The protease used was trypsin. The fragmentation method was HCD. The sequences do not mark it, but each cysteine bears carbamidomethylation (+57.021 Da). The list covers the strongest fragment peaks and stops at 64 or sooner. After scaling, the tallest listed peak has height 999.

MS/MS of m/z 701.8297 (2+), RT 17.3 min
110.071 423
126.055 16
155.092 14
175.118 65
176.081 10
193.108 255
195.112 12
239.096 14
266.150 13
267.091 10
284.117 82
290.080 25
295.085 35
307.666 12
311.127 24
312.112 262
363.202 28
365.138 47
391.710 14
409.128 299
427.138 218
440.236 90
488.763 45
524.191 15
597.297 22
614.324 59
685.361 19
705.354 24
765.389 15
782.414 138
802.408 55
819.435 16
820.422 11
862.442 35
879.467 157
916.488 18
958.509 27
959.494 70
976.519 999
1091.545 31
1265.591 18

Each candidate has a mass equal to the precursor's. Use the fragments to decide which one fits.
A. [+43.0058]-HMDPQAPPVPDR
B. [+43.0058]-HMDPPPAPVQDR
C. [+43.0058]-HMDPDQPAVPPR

Select B ([+43.0058]-HMDPPPAPVQDR). Counting the matched b and y ions gives 9 for A, 13 for B and 9 for C.

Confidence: 99%
Identified fragments: [(110.071, "imm H"), (175.118, "y1"), (195.112, "PP internal"), (266.150, "PPA internal"), (284.117, "a2"), (312.112, "b2"), (363.202, "PPPA internal"), (391.710, "y7++"), (409.128, "b3-H2O"), (427.138, "b3"), (440.236, "y8++"), (488.763, "y9++"), (524.191, "b4"), (597.297, "y5-NH3"), (614.324, "y5"), (685.361, "y6"), (765.389, "y7-NH3"), (782.414, "y7"), (862.442, "y8-NH3"), (879.467, "y8"), (958.509, "y9-H2O"), (959.494, "y9-NH3"), (976.519, "y9"), (1091.545, "y10")]